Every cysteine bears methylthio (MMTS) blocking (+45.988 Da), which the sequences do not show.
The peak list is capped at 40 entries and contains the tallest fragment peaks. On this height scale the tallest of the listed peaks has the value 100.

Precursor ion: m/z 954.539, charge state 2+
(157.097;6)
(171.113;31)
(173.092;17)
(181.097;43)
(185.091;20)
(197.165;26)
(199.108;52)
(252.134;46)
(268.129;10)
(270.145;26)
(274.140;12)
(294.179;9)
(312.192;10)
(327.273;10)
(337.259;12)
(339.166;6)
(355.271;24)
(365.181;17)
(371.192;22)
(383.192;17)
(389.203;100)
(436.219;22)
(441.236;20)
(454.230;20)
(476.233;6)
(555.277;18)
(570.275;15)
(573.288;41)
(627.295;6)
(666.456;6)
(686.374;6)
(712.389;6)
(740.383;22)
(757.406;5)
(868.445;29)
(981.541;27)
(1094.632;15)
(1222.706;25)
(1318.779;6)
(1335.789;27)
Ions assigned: 157.097: int. PS-CO, 171.113: int. GL, 173.092: y(2)-H2O, 181.097: int. PT-H2O, 185.091: int. PS, 199.108: int. PT, 252.134: int. PTA-H2O, 270.145: int. PTA, 274.140: y(3)-H2O, 294.179: int. IPT-H2O, 312.192: int. IPT, 327.273: a(3), 337.259: b(3)-H2O, 355.271: b(3), 371.192: y(4)-H2O, 383.192: int. PSPT, 389.203: y(4), 441.236: int. PTLE, 454.230: int. PSPTA, 476.233: y(5), 555.277: y(6)-H2O, 570.275: int. PTLEE, 573.288: y(6), 627.295: int. PTLEEG, 666.456: b(6), 686.374: y(7), 1222.706: b(11), 1335.789: b(12)
Top candidate: KIIPTLEEGLQLPSPTAT
Confidence: 0.90
Modifications: none
Calculated monoisotopic mass: 1907.0615 Da
Intensity explained: 77%
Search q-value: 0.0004
Measured neutral mass: 1907.063 Da

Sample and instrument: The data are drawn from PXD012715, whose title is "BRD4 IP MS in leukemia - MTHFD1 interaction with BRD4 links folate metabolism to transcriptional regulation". Origin (species): Homo sapiens. Sample conditions: strain: MV4-11; material: nuclear extract of leukemia cells; treatment: anti-BRD4 pull-down; extract: BRD4 immunopurification, on-bead digest. The protein sample was treated with trypsin for digestion. Instrument: Q Exactive; fragmentation: HCD.